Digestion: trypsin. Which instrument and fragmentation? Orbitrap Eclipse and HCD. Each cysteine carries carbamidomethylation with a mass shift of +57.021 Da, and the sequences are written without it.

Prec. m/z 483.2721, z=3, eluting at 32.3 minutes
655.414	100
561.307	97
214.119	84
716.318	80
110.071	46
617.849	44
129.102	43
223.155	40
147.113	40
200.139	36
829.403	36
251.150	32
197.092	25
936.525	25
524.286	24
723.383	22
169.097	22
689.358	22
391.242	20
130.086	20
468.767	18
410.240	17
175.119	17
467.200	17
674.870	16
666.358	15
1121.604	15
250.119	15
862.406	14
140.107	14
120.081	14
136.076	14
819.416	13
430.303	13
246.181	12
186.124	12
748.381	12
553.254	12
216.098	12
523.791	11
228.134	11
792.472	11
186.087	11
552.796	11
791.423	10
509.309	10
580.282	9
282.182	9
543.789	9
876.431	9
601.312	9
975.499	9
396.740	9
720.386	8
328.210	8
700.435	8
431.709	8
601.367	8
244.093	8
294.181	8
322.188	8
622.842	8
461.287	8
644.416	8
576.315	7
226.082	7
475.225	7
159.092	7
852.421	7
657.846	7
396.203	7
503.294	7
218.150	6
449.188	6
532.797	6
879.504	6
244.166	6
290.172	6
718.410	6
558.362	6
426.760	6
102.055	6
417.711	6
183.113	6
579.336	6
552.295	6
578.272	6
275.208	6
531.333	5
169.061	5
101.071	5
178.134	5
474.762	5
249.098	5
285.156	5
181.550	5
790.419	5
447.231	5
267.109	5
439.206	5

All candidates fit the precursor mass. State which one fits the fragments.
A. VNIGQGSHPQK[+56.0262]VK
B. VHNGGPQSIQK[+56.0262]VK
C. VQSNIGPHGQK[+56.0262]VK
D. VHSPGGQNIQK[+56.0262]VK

Select A (VNIGQGSHPQK[+56.0262]VK).

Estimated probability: 0.90
Identified fragments: 101.071 (imm Q), 110.071 (imm H), 129.102 (y1-H2O), 130.086 (y1-NH3), 147.113 (y1), 186.087 (internal GQ), 186.124 (a2), 197.092 (b2-NH3), 200.139 (internal NI-CO), 214.119 (b2), 228.134 (internal NI), 246.181 (y2), 285.156 (internal NIG), 328.210 (y5++), 396.740 (y6++), 410.240 (internal PQK[+56.0262]), 430.303 (y3), 468.767 (y8++), 509.309 (internal PQK[+56.0262]V), 523.791 (y9-H2O++), 524.286 (y9-NH3++), 532.797 (y9++), 552.796 (y10-NH3++), 558.362 (y4), 561.307 (y10++), 617.849 (y11++), 655.414 (y5), 666.358 (y12-NH3++), 674.870 (y12++), 792.472 (y6), 879.504 (y7), 936.525 (y8), 1121.604 (y10)